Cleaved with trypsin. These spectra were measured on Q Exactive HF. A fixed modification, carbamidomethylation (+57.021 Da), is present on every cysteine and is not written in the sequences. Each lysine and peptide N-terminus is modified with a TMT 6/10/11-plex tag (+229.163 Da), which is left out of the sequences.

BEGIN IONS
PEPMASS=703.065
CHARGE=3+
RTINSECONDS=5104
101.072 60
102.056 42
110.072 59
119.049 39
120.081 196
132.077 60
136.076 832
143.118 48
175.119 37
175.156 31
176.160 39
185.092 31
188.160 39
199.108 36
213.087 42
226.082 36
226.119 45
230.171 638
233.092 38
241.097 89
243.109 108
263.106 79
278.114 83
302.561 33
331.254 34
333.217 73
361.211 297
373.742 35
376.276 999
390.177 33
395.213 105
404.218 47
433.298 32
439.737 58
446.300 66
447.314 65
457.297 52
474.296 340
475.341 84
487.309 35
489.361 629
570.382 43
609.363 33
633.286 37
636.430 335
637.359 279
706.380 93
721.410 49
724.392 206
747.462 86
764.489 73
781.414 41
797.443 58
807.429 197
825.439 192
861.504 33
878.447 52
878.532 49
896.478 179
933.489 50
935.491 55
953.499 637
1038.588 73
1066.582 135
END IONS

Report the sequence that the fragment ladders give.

Since the precursor at m/z 703.065 has charge 3+, its neutral mass is 2106.173 Da.

y series, read from the C-terminus, beginning at water plus a proton (19.018):
y1 376.276: +357.258 = K(+229.16)
y2 489.361: +113.085 = L/I
y3 636.430: +147.069 = F
y4 764.489: +128.059 = Q
y5 878.532: +114.043 = N
Spacing between the final y ion and MH+: 1228.65 = an unresolved gap

The b ladder begins at 1.007 (a proton) and is read from the N-terminus:
b1 361.211: +360.204 = M with the terminal +229.16
b2 474.296: +113.085 = L/I
b3 637.359: +163.063 = Y
b4 724.392: +87.033 = S
b5 825.439: +101.047 = T
b6 896.478: +71.039 = A
b7 953.499: +57.021 = G
b8 1066.582: +113.083 = L/I

Joining the ladders at b 1066.582 and y 878.532: 163.07 = Y

The matched peptide is MIYSTAGLYNQFIK, calculated mass 2106.159 Da. Note that the steps do not separate L from I.

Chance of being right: 99%
What each peak is:
m/z 101.072: Q immonium
m/z 120.081: F immonium
m/z 136.076: Y immonium
m/z 230.171: whole tag
m/z 243.109: internal-NQ
m/z 278.114: internal-YN
m/z 333.217: a1
m/z 361.211: b1
m/z 376.276: y1
m/z 390.177: internal-NQF
m/z 446.300: a2
m/z 474.296: b2
m/z 489.361: y2
m/z 609.363: a3
m/z 636.430: y3
m/z 637.359: b3
m/z 706.380: b4-18
m/z 724.392: b4
m/z 747.462: y4-17
m/z 764.489: y4
m/z 797.443: a5
m/z 807.429: b5-18
m/z 825.439: b5
m/z 861.504: y5-17
m/z 878.532: y5
m/z 896.478: b6
m/z 935.491: b7-18
m/z 953.499: b7
m/z 1038.588: a8
m/z 1066.582: b8